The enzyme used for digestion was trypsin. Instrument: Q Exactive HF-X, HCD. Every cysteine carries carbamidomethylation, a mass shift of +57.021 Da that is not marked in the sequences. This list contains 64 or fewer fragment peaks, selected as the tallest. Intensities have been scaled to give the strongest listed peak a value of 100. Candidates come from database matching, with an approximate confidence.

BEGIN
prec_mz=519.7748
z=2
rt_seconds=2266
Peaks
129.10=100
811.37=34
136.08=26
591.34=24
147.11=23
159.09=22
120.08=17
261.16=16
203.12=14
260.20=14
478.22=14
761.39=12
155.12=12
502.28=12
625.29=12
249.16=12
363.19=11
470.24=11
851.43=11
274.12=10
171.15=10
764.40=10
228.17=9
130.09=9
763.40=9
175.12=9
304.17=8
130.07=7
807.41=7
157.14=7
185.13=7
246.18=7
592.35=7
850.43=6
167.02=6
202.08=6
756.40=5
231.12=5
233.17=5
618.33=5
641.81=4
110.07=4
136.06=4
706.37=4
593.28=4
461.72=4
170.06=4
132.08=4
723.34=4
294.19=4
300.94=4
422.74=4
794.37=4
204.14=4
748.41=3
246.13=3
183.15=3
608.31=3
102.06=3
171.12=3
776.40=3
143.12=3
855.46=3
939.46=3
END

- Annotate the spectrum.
  129.10 y1-H2O+, 811.37 y6+, 147.11 y1+, 159.09 imm(W), 120.08 imm(F), 478.22 y4+, 625.29 y5+, 363.19 y3+, 470.24 y7++, 228.17 b2+, 130.09 y1-NH3+, 763.40 b6+, 461.72 y7-NH3++, 102.06 imm(E), 939.46 y7+

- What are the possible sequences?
  VKWFN[Deamidated]SEK, 99%

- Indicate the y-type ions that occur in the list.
  y1, y3, y4, y5, y6 and y7.

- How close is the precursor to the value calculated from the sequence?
  We calculate m/z 519.7664, so the error is +16.2 ppm.